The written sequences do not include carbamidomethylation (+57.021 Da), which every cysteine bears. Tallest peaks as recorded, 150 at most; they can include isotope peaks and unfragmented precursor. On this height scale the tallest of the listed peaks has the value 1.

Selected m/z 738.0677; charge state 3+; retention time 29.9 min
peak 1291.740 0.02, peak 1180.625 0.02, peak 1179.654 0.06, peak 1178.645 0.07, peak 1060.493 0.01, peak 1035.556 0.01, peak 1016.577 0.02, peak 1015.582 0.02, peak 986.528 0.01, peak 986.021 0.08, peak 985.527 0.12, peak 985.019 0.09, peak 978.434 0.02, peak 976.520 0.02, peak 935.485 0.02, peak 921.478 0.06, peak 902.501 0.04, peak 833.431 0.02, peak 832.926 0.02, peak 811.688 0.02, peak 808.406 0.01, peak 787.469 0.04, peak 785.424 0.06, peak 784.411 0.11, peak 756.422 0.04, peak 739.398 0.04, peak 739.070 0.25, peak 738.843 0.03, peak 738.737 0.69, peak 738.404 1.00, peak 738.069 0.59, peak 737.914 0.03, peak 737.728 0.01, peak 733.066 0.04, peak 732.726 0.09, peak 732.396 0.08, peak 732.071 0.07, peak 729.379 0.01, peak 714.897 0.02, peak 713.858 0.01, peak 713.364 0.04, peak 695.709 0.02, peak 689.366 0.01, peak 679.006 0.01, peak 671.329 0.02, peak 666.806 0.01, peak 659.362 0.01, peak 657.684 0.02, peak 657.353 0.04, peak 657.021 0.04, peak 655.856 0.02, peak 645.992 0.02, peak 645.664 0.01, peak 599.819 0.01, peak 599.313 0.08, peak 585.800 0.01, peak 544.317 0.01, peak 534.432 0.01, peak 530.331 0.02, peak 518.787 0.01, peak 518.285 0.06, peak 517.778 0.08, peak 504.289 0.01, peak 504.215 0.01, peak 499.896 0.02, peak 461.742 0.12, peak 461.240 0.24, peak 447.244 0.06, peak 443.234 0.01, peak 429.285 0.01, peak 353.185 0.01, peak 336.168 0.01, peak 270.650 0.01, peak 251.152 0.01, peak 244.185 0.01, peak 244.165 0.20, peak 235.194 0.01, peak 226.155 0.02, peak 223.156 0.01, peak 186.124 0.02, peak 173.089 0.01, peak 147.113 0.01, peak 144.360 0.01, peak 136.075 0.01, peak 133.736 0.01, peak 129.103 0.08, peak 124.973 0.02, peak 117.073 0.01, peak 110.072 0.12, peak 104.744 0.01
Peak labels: y1 +K = 147.113; y2 +P = 244.165; y4 +GK = 429.285; y5 +T = 530.331; y7 +KE = 787.469; y8 +D = 902.501; y9 +L = 1015.582; y10 +Y = 1178.645; y11 +I = 1291.740; y12(2+) +H = 714.897; b4 = 443.234; b5(2+) +P = 270.650; b6 +M = 671.329; b6(2+) = 336.168; b7 +I = 784.411; b8 +H = 921.478; b8(2+) = 461.240; b9(2+) +I = 517.778; b10(2+) +Y = 599.313; b11(2+) +L = 655.856; b12(2+) +D = 713.364; b17(2+) = 985.019; y1-18 = 129.103; y2-18 = 226.155; b14-18(2+) = 832.926; b17-17(2+) = 976.520; a7 = 756.422; p-18(3+) = 732.071; p-17(3+) = 732.396; p(3+) = 738.069; internal-GK = 186.124; internal-IH-28 = 223.156; internal-IH = 251.152; immonium H = 110.072; immonium Y = 136.075; b8(2+) 13C = 461.742; b10(2+) 13C = 599.819; p-17(3+) 13C = 732.726; p-17(3+) 13C2 = 733.066; p(3+) 13C = 738.404; p(3+) 13C2 = 738.737; p(3+) 13C3 = 739.070; b14-18(2+) 13C = 833.431; b17(2+) 13C = 985.527; b17(2+) 13C2 = 986.021; b17(2+) 13C3 = 986.528; y9 13C = 1016.577; y10 13C = 1179.654
Assignment: RTGQPMIHIYLDKETGKPK
Chance of being right: 0.99
Runners-up: -
Formula: C98H162N28O28S | Error: -1.0 ppm | Share of listed intensity explained: 85% | Bonds covered: 13 of 18 | Protein: RNA-binding protein EWS (EWSR1, Q01844) | Protein positions: 392-410 | Observed mass: 2211.181 Da

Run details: In terms of species, the sample is from Homo sapiens. The sample was digested using trypsin. Fragmentation: HCD.